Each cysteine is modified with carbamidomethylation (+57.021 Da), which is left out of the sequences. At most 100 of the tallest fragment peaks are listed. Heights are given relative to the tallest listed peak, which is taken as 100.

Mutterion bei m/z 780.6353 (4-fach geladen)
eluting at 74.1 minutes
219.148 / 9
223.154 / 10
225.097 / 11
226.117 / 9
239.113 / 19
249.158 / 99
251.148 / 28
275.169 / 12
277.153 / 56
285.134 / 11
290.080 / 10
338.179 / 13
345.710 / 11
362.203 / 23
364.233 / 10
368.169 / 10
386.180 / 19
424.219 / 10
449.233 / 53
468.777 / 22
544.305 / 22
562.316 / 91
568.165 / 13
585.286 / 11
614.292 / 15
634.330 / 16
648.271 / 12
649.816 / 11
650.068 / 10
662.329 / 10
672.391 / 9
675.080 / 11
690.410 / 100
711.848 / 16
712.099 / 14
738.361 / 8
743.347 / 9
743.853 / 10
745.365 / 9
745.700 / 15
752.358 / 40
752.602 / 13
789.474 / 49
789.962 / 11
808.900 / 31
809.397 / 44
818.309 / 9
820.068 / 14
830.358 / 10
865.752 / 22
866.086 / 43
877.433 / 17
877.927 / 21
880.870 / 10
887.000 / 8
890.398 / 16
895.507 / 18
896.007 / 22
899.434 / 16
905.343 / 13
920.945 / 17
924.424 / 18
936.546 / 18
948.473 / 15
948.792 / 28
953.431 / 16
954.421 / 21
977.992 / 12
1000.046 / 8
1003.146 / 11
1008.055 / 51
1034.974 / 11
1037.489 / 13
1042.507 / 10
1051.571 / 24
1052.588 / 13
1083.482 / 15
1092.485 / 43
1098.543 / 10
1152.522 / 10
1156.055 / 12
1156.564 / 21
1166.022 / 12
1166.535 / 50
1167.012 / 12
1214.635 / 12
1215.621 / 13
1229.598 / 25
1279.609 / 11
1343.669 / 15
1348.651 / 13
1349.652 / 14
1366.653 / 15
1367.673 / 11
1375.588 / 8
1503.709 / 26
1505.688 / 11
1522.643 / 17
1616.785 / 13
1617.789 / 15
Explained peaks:
690.410  y(7)+
249.158  a(2)+
562.316  y(6)+
277.153  b(2)+
449.233  y(5)+
1166.535  b(9)+
789.474  y(8)+
809.397  b(6)+
866.086  y(22)+++ iso1
1092.485  b(17)++
752.358  b(12)++
808.900  b(13)++
251.148  int HL
1503.709  b(12)+
1229.598  y(21)++
1051.571  y(10)+
362.203  y(4)+
865.752  y(22)+++
544.305  y(6)-H2O+
468.777  y(9)++
1156.564  y(20)++ iso1
239.113  int TH
386.180  int FTH
924.424  b(7)+
936.546  y(9)+
877.433  y(15)++
920.945  y(16)++
953.431  b(15)++
899.434  y(23)+++
634.330  a(5)+
614.292  y(16)+++
1366.653  b(11)+
948.473  y(24)+++
1343.669  y(12)+
1083.482  b(17)-H2O++
1617.789  b(13)+ iso1
820.068  y(21)+++
568.165  int CEYD
1037.489  b(8)+
1348.651  y(23)++
1616.785  b(13)+
338.179  int LSH
275.169  y(3)+
1214.635  y(11)+
1156.055  y(20)++
1166.022  b(18)++
225.097  int SH
1034.974  b(16)++
1279.609  b(20)++
345.710  y(7)++
285.134  int HF
585.286  y(15)+++
662.329  b(5)+
424.219  b(3)+
1098.543  y(19)++
290.080  int CE
223.154  int HL-CO
368.169  int FTH-H2O
743.853  y(13)-NH3++
743.347  y(13)-H2O++
672.391  y(7)-H2O+
Top candidate: LYFTHFDLELSHLCEYDFVKLSSGAK
ID confidence: firm, 99%
Precursor error: +0.3 ppm
Cleavages seen: 22 of 25
Protein match: Mannan-binding lectin serine protease 2 (MASP2, O00187)
Position in protein: 59-84
Species: Homo sapiens
Observed mass: 3118.512 Da

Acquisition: The sample was prepared from Homo sapiens. Recorded for this sample: material: urine; method: MStern blot, Q Exactive, 75 min gradient, DDA. For digestion, trypsin was used. Spectra were acquired by HCD fragmentation.